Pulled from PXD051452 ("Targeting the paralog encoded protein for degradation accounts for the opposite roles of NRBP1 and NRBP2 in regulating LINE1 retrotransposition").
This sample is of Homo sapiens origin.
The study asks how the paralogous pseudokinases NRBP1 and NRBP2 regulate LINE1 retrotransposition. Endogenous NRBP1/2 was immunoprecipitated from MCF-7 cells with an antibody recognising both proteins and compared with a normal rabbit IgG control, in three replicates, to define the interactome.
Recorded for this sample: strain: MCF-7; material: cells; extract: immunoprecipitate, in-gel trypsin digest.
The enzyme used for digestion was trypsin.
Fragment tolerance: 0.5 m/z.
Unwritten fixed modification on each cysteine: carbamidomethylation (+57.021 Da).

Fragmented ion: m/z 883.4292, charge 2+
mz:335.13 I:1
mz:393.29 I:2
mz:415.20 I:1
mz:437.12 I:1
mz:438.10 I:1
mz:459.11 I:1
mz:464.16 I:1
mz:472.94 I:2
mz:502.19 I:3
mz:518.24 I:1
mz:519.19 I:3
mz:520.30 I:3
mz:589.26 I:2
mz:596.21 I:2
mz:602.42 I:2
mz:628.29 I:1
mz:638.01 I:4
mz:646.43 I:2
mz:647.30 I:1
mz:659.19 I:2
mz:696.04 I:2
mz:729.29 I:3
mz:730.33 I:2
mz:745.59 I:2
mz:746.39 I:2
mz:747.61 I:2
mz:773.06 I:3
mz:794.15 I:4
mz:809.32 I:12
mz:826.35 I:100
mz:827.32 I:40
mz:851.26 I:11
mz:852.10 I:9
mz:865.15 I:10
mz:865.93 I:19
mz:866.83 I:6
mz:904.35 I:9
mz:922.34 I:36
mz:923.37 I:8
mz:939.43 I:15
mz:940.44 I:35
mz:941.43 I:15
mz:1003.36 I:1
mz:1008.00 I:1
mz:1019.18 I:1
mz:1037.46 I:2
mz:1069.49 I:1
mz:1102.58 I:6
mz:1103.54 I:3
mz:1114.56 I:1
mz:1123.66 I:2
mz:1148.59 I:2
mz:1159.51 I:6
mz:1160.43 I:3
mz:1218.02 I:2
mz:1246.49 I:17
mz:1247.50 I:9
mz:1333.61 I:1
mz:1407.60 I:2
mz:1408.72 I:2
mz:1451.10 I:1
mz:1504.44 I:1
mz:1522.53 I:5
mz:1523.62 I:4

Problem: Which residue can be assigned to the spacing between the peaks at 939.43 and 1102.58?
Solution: A gap of 163.15 fits tyrosine (Y), residue mass 163.06.

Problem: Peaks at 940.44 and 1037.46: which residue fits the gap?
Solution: The distance between the peaks is 97.02, which fits the residue mass of proline (P), 97.05.

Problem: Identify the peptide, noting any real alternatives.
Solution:
  ASM(ox)TLSGYLPPLCDPK [very high]

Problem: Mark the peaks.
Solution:
* 519.19 = y4
* 729.29 = y6
* 730.33 = y6 13C
* 809.32 = b8-H2O or y7-NH3
* 826.35 = y7
* 922.34 = b9-H2O
* 939.43 = y8
* 940.44 = b9
* 941.43 = b9 13C
* 1037.46 = b10
* 1102.58 = y9
* 1103.54 = y9 13C
* 1159.51 = y10
* 1160.43 = y10 13C
* 1246.49 = y11
* 1407.60 = b13
* 1408.72 = b13 13C
* 1522.53 = b14
* 1523.62 = b14 13C